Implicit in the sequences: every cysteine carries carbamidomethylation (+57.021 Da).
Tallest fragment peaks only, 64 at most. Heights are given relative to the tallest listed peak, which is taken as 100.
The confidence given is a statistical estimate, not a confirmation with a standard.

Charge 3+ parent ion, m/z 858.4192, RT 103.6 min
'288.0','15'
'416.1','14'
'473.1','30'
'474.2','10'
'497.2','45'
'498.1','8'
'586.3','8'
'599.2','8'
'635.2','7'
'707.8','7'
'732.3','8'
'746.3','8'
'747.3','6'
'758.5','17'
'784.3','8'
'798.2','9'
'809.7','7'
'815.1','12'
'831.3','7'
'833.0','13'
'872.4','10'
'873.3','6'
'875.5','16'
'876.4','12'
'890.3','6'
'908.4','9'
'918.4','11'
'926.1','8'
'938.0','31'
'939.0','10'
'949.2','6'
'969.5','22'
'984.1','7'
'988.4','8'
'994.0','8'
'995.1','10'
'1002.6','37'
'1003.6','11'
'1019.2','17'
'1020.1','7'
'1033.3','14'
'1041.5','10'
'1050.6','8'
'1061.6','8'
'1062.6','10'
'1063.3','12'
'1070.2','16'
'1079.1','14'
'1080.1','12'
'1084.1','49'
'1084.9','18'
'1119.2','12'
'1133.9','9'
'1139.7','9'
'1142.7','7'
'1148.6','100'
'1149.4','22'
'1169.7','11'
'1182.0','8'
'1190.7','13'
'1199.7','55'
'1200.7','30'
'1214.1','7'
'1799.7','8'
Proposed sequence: AYTISVSSVEDTMSLLECLGQIR via the M+1 peak
P(correct): 0.40
Could also be: none in contention
Neutral mass: 2572.236 Da (M+1 peak)
Matched peaks:
288.0  y2
416.1  y3
473.1  y4
474.2  y4 M+1
586.3  y5
635.2  b6
746.3  y6
833.0  y14++
875.5  y7
876.4  y7 M+1
890.3  b9-H2O
908.4  b9
926.1  y16++
969.5  y17++
988.4  y8
994.0  b18++
1019.2  y18++
1041.5  b19-H2O++
1050.6  b19++
1062.6  y19++
1070.2  b20-H2O++
1079.1  b20++
1119.2  y20++
1133.9  b21-H2O++
1169.7  y21++
1190.7  b22-H2O++
1199.7  b22++

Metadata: The sample was digested using trypsin. Fragmented using CID. Fragments were measured at unit resolution, so match them within 0.5 m/z.